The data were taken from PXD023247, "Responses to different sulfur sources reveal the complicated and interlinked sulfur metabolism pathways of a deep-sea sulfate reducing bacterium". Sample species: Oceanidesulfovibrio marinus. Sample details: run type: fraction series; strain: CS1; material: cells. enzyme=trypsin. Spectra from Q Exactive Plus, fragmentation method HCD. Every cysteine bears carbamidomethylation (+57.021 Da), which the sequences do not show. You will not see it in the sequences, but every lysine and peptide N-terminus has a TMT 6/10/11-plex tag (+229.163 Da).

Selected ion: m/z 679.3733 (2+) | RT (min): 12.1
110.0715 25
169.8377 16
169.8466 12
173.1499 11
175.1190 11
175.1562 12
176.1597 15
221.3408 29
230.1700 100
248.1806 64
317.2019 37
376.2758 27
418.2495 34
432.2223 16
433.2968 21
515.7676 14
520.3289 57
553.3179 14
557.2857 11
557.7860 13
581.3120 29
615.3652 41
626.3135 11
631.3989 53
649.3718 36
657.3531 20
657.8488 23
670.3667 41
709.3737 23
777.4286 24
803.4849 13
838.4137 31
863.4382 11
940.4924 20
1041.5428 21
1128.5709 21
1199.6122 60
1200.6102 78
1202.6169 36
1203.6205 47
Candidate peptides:
1. STYQESGK (0.99)
Molecular formula: C53[13C]8H98N12[15N]2O20
Intensity explained: 44%
Source protein: Histidine kinase-, DNA gyrase B-, and HSP90-like ATPase (E8L03_11390, A0ABX6NH80)
Protein positions: 121-128
Neutral mass: 1356.732 Da
Ion assignments: y1 = 376.2758, y2 = 433.2968, y3 = 520.3289, y4 = 649.3718, y5 = 777.4286, y6 = 940.4924, y7 = 1041.5428, b1 = 317.2019, b2 = 418.2495, b3 = 581.3120, b4 = 709.3737, b5 = 838.4137, a3 = 553.3179, precursor-H2O²⁺ = 670.3667, cleaved tag = 230.1700